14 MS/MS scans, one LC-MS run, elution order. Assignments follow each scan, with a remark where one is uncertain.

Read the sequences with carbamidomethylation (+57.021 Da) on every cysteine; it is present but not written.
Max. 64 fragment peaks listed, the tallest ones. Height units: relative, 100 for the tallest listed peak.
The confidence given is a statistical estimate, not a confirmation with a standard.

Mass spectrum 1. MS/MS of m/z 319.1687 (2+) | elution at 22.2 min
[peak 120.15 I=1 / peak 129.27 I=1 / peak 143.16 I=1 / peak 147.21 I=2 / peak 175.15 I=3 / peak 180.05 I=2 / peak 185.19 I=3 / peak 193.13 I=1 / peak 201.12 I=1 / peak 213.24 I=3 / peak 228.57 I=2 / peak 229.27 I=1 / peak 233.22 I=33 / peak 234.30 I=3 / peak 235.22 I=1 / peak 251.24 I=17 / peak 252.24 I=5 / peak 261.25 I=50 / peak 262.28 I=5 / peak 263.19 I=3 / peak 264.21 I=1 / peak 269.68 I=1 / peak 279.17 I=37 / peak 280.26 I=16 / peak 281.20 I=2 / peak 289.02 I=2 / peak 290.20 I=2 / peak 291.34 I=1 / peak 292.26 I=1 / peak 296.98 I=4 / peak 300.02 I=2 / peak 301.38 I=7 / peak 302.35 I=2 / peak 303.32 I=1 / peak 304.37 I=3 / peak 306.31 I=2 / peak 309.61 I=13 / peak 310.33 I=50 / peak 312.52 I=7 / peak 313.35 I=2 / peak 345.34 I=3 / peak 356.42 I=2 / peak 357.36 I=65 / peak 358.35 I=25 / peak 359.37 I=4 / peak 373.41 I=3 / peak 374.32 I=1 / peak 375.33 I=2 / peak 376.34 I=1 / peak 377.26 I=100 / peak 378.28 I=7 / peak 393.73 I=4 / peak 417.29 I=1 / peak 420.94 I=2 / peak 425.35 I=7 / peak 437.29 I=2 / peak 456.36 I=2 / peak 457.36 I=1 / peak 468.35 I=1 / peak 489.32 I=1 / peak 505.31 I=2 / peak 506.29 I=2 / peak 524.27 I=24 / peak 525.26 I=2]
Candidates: no peptide assigned

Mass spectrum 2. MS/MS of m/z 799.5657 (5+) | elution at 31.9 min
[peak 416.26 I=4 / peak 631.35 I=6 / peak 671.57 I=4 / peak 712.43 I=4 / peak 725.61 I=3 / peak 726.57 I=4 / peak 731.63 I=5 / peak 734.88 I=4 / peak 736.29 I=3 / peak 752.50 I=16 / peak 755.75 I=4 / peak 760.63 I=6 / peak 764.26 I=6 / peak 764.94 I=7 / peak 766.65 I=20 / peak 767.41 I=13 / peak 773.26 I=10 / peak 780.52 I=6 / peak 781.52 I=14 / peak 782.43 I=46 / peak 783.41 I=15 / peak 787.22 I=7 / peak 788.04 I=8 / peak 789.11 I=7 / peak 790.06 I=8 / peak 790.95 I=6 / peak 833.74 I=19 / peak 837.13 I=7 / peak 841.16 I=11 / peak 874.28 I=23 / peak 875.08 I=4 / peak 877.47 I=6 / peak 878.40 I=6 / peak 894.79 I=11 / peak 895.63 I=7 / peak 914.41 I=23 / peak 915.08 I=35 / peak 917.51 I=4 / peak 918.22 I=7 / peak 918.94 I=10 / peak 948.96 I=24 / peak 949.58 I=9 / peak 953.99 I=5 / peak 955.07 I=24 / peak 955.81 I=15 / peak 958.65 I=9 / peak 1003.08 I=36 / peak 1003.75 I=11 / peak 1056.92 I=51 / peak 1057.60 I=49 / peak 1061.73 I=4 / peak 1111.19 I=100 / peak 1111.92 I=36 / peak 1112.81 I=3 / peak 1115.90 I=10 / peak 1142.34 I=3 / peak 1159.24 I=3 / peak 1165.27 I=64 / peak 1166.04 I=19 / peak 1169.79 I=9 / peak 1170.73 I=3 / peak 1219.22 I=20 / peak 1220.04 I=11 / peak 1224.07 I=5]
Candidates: unknown

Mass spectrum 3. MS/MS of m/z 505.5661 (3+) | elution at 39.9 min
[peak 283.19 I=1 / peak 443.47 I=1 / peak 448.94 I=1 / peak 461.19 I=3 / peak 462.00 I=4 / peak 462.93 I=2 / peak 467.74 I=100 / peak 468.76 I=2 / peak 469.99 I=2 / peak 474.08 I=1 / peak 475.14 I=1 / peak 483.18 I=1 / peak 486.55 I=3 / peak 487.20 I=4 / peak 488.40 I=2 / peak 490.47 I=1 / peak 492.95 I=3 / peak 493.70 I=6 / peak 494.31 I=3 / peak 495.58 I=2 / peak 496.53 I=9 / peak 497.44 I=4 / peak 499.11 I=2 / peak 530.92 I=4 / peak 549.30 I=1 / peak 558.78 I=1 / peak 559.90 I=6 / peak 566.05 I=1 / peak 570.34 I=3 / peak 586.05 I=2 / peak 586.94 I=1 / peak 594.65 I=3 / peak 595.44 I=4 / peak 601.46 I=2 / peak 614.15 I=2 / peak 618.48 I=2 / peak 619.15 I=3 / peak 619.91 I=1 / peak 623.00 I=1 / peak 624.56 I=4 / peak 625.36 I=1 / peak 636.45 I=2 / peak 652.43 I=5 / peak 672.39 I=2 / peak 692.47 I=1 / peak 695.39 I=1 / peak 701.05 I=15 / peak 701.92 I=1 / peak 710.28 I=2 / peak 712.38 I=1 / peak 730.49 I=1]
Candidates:
1. GGPDQNHVDDGYIK | fairly high, 85%
2. something unlisted | very low, 15%
Assignments:
y12^3	467.74
y9^2	530.92
y11^2	652.43
y12^2	701.05

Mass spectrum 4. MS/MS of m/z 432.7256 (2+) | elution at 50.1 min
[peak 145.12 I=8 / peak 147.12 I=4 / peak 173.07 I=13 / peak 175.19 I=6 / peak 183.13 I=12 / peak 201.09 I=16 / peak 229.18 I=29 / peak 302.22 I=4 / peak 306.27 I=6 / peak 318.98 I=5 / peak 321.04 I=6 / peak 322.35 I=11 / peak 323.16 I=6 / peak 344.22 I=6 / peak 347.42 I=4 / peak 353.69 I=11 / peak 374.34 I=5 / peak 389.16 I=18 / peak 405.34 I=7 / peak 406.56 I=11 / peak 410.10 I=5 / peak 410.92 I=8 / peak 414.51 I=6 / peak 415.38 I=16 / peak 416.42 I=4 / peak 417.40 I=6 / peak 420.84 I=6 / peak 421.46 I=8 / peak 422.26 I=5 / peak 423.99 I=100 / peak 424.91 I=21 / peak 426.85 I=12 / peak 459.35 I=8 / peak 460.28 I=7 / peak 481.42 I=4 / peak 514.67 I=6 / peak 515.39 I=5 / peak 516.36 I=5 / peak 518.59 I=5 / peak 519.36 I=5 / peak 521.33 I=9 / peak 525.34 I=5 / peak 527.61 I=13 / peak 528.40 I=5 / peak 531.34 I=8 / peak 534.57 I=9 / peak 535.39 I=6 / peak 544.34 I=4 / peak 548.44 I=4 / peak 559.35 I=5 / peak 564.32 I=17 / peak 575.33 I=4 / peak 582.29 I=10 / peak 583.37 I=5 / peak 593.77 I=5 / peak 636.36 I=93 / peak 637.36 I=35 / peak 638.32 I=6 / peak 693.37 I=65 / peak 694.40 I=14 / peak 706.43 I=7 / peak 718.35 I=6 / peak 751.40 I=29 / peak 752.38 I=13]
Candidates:
1. LDDFQVK | medium, 65%
2. something unlisted | very low, 35%
Assignments:
y1	147.12
a2	201.09
b2	229.18
b3	344.22
y3	374.34
precursor-H2O^2	423.99
y4	521.33
y5	636.36
y5 isotope	637.36
b6	718.35
y6	751.40
y6 isotope	752.38

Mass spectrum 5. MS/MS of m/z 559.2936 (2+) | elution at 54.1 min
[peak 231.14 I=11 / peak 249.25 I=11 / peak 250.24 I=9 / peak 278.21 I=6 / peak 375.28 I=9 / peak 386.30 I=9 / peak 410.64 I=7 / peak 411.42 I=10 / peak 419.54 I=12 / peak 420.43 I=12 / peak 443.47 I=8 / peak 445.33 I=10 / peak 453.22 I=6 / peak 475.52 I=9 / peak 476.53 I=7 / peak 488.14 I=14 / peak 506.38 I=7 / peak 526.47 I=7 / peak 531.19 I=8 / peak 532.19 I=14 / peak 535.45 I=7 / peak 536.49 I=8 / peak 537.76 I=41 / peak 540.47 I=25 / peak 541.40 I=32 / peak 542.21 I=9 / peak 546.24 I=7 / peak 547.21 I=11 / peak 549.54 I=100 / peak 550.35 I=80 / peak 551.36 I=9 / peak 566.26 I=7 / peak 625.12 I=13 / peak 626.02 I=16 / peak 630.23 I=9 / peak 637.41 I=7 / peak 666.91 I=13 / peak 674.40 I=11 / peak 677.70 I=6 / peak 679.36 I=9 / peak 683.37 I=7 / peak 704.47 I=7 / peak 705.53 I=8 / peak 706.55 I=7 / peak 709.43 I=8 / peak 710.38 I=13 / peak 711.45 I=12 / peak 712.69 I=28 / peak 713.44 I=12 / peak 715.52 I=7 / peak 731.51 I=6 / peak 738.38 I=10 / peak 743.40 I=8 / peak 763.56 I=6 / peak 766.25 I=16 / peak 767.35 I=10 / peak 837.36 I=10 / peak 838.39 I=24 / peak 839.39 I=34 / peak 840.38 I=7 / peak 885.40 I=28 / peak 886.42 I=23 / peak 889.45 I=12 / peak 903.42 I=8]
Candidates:
1. DLSQSVINNK | low, 40%
2. something unlisted | low, 60%
Assignments:
y3	375.28
y8^2	445.33
y4	488.14
b5	531.19
b6	630.23
y6	674.40
b7	743.40
b8-H2O	839.39
y8	889.45

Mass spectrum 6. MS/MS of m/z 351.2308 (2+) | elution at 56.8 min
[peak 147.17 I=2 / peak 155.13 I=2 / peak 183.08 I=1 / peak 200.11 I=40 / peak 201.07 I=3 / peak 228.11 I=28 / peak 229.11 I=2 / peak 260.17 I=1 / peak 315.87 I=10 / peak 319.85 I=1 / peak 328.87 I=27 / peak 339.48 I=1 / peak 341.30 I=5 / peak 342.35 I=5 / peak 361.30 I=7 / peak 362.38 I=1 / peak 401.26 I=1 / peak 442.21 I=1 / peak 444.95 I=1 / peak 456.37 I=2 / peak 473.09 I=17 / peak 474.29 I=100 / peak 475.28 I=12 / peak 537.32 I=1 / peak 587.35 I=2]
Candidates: no confident match

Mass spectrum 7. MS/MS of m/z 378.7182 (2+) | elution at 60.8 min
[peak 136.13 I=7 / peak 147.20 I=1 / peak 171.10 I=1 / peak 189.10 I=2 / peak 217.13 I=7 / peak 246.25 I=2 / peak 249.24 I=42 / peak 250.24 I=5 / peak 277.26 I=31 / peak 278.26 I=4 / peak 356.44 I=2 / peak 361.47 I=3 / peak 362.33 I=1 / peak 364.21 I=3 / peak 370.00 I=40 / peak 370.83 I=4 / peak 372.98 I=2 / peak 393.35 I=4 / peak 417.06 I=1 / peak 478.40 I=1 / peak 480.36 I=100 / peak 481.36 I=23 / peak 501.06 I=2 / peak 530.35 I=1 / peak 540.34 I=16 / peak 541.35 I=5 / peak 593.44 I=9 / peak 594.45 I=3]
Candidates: no reliable match

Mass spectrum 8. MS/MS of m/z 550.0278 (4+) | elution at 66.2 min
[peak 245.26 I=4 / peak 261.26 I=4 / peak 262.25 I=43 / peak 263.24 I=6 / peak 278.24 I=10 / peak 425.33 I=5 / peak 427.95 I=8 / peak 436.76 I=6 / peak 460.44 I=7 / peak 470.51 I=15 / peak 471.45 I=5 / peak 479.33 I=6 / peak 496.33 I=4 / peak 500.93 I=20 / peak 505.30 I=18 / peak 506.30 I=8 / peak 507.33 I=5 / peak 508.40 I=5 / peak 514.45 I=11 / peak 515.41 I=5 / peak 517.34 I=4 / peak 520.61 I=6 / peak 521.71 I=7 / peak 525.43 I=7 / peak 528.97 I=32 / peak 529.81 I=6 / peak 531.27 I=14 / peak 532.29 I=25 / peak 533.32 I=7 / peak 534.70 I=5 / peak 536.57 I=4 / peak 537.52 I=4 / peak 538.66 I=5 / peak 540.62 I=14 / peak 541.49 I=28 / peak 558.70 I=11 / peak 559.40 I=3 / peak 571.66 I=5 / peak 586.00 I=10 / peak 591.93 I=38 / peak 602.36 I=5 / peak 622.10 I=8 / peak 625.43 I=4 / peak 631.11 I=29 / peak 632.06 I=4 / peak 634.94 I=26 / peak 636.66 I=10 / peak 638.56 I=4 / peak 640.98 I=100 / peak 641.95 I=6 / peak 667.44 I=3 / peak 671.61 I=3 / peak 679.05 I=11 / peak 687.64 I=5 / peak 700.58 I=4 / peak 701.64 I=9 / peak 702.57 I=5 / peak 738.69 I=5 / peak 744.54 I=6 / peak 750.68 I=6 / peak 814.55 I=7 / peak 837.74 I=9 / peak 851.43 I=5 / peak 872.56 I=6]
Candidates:
1. YNFVDANLGTSVDRPHVHR | fairly high, 90%
Assignments:
b2	278.24
b3	425.33
y4-NH3	531.27
y15^3	558.70
b11^2 or y16^3	591.93
y10^2	602.36
y11^2	631.11
y17^3	640.98
y13^2	744.54
y15^2	837.74

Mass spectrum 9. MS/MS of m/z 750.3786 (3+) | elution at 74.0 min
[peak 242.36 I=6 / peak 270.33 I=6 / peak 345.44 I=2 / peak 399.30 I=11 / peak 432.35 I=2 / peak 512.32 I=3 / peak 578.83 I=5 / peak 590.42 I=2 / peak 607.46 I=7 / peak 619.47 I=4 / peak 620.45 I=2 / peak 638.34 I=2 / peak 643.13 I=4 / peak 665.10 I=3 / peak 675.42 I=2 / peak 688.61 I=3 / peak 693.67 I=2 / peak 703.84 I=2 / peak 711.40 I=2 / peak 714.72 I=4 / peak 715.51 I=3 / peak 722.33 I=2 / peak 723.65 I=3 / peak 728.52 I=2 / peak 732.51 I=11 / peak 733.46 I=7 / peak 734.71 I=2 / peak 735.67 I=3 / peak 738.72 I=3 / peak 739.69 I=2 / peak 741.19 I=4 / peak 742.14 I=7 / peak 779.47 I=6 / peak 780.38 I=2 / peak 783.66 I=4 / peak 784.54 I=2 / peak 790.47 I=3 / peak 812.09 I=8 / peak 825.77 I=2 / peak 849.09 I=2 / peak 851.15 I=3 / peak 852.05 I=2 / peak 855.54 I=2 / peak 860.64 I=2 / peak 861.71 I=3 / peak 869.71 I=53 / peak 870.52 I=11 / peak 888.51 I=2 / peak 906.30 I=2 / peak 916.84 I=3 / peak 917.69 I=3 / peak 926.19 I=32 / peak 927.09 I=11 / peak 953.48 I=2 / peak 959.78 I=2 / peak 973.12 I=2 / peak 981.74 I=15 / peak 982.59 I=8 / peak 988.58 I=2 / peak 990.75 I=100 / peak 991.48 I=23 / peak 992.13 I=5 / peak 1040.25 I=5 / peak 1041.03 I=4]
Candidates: not identified

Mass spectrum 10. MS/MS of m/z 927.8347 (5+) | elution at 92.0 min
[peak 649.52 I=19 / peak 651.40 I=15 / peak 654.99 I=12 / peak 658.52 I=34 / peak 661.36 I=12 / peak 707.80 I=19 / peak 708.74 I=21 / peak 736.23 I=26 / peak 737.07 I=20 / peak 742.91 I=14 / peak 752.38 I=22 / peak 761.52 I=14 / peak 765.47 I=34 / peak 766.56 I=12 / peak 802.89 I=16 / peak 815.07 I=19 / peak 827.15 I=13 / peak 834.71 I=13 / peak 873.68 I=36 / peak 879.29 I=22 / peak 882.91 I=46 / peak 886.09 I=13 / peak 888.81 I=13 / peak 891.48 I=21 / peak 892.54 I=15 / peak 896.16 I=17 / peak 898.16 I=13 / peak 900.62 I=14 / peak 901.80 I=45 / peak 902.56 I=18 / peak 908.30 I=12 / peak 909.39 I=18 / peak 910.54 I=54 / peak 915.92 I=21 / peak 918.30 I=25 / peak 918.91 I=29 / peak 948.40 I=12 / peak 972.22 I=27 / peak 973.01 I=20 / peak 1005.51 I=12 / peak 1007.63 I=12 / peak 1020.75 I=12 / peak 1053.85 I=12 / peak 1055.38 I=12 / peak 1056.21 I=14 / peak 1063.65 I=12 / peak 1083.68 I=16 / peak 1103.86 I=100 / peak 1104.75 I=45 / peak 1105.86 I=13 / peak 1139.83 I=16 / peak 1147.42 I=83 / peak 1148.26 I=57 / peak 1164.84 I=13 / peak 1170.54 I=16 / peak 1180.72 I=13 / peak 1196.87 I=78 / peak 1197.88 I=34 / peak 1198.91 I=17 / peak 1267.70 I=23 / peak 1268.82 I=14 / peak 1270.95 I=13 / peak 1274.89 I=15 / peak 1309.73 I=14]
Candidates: not identified

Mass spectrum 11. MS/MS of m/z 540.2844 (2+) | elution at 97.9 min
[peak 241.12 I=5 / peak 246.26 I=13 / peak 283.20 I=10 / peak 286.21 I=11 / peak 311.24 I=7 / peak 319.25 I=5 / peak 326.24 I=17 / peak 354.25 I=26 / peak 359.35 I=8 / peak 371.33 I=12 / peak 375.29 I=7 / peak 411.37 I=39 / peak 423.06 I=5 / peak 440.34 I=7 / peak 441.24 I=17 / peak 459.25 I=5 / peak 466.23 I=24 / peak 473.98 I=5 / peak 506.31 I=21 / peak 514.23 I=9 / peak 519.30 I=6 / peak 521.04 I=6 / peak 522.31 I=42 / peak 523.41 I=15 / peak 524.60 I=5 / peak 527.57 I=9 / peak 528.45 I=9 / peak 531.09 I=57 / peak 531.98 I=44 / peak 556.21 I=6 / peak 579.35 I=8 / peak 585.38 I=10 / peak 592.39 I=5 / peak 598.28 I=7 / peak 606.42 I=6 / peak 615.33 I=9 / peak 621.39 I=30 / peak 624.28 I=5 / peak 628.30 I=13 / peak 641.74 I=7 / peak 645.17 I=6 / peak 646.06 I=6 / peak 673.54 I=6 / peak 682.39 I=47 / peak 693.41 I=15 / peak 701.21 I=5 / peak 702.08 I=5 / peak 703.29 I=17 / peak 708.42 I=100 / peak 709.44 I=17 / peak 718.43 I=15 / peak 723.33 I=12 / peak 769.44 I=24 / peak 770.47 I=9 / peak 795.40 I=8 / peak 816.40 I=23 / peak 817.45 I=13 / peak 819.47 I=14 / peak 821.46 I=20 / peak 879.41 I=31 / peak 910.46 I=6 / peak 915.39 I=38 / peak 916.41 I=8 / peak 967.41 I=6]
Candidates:
1. EEISDFIVK | fairly high, 95%
Assignments:
b2-H2O	241.12
y2	246.26
y5^2	311.24
b3-H2O	354.25
y3	359.35
y7^2	411.37
b4-H2O	441.24
b4	459.25
y4	506.31
precursor-H2O^2	531.09
b5-H2O	556.21
y5	621.39
b6-H2O	703.29
y6	708.42
y6 isotope	709.44
b7-H2O	816.40
b7-H2O isotope	817.45
y7	821.46
b8-H2O	915.39
b8-H2O isotope	916.41

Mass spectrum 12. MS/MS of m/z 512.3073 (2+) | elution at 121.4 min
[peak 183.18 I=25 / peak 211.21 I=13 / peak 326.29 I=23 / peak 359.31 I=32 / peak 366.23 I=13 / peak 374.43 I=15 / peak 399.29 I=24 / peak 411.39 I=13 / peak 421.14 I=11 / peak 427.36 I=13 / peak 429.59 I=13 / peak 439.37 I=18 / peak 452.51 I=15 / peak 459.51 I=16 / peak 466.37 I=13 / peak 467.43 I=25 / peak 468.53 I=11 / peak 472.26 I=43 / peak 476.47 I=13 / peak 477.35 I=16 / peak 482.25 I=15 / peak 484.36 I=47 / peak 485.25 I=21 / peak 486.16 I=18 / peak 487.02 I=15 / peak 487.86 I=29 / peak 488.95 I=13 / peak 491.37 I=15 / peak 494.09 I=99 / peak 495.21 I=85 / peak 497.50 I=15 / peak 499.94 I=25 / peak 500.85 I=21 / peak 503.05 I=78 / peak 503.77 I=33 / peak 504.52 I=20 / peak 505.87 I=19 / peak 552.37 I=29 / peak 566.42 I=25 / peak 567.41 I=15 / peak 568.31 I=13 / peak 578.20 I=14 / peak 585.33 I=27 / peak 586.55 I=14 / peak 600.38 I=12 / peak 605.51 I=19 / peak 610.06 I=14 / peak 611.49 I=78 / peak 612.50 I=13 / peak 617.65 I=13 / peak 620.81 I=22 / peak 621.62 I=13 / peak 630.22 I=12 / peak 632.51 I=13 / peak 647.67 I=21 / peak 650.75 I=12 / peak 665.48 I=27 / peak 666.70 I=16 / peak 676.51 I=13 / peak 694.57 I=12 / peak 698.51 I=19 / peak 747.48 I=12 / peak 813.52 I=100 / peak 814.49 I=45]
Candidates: unknown

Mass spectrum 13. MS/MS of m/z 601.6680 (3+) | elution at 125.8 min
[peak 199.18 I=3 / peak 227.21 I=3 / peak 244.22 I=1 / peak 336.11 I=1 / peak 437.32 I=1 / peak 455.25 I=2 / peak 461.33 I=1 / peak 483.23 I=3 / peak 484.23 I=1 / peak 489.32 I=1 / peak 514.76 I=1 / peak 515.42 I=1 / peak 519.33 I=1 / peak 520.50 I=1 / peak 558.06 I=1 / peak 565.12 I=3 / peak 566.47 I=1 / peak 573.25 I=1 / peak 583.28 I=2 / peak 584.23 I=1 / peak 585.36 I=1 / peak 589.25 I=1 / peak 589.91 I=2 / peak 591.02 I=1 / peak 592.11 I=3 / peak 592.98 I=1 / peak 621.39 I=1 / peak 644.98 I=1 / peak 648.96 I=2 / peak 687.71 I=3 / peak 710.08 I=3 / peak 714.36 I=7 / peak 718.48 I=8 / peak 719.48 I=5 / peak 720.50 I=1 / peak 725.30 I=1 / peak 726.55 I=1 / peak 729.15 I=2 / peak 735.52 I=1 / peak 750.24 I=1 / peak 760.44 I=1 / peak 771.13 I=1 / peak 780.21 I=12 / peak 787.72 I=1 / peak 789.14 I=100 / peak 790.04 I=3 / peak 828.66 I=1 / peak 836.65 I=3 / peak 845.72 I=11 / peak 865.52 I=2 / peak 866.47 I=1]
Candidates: no confident match

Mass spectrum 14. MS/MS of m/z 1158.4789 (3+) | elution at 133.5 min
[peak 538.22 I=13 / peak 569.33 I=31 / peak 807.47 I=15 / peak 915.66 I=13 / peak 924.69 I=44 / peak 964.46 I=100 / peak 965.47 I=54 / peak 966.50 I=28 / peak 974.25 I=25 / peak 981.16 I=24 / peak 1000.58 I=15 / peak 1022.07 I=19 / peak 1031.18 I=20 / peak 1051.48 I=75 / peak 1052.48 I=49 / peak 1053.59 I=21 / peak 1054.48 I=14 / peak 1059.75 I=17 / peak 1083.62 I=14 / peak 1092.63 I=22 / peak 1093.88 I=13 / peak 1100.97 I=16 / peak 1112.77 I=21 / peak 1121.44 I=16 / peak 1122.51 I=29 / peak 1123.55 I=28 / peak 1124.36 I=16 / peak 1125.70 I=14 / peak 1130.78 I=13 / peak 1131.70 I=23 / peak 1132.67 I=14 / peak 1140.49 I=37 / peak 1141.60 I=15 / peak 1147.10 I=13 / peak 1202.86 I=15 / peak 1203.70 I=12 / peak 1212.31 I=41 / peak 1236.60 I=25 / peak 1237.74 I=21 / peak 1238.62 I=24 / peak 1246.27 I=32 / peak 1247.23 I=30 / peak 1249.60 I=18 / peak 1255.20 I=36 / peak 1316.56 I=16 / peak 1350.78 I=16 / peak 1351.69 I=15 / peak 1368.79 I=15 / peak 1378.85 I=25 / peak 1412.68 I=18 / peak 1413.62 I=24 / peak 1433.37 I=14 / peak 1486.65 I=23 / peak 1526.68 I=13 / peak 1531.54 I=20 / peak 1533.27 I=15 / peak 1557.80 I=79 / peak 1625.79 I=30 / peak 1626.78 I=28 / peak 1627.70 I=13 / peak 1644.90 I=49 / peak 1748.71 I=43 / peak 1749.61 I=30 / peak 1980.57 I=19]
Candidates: no confident match

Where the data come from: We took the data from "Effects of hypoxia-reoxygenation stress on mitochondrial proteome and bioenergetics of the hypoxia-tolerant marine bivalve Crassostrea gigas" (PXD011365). Material from Magallana gigas was analysed. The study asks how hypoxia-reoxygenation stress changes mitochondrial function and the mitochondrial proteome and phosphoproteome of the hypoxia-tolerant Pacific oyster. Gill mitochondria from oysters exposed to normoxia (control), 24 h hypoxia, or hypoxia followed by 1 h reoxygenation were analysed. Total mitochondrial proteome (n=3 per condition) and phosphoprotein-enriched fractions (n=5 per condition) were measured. The sample: material: gill mitochondria; extract: phosphoprotein-enriched mitochondrial proteins. Protease for the digest: trypsin. Fragment ions were generated by CID. Expect fragment mass errors of up to 0.5 m/z.